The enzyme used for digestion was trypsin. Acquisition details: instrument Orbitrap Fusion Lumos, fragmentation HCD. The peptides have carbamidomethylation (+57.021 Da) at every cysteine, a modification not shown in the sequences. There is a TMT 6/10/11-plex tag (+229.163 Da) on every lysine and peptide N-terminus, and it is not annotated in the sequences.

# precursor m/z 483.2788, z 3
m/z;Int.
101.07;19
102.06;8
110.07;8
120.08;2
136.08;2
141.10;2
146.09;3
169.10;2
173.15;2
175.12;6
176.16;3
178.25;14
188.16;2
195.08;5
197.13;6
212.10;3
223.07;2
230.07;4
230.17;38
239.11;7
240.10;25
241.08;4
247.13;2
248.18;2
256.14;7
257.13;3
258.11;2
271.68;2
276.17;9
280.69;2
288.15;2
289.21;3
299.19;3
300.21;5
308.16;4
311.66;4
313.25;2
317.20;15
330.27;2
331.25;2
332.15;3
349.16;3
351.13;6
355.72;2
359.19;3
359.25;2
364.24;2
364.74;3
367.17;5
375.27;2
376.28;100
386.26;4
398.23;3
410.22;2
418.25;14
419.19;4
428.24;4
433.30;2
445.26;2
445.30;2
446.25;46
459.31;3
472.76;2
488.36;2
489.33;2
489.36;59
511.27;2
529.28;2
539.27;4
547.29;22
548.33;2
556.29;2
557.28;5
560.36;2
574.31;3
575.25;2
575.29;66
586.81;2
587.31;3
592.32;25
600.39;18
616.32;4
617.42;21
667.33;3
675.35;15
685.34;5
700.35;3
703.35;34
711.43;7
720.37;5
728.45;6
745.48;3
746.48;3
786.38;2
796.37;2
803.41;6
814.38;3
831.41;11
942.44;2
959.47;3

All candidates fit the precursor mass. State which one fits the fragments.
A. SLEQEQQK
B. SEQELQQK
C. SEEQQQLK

(C)

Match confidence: very strong, 99%
Fragment annotation: 376.28 -> y(1)+; 575.29 -> b(3)+; 489.36 -> y(2)+; 446.25 -> b(2)+; 230.17 -> whole tag; 703.35 -> b(4)+; 240.10 -> EQ-H2O internal; 547.29 -> a(3)+; 617.42 -> y(3)+; 101.07 -> imm. Q; 600.39 -> y(3)-NH3+; 317.20 -> b(1)+; 675.35 -> a(4)+; 418.25 -> a(2)+; 831.41 -> b(5)+; 102.06 -> imm. E; 728.45 -> y(4)-NH3+; 803.41 -> a(5)+; 685.34 -> b(4)-H2O+; 557.28 -> b(3)-H2O+; 428.24 -> b(2)-H2O+; 257.13 -> QQ internal; 289.21 -> a(1)+; 959.47 -> b(6)+; 814.38 -> b(5)-NH3+; 745.48 -> y(4)+; 258.11 -> EQ internal; 359.25 -> y(1)-NH3+; 942.44 -> b(6)-NH3+